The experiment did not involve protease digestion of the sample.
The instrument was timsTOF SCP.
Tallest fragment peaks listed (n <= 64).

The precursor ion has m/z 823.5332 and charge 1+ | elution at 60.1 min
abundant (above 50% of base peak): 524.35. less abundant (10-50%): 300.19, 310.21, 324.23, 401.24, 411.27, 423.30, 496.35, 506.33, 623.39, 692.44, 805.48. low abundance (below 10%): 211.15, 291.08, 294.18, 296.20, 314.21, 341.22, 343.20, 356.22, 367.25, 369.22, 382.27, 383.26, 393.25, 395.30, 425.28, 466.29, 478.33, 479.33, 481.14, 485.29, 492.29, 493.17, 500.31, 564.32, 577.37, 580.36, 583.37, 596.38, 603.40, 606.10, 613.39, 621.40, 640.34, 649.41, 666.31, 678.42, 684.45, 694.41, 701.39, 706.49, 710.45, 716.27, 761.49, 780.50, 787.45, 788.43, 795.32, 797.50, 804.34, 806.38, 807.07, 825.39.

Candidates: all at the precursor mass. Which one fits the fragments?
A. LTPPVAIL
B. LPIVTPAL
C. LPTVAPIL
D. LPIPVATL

It's B: LPIVTPAL.

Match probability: 0.99
Peaks accounted for: 211.15 -> b2 | 296.20 -> IVT-H2O internal | 300.19 -> y3 | 310.21 -> PIV internal | 314.21 -> IVT internal | 324.23 -> b3 | 395.30 -> a4 | 401.24 -> y4 | 411.27 -> PIVT internal | 423.30 -> b4 | 496.35 -> a5 | 500.31 -> y5 | 506.33 -> b5-H2O | 524.35 -> b5 | 613.39 -> y6 | 621.40 -> b6 | 692.44 -> b7 | 710.45 -> y7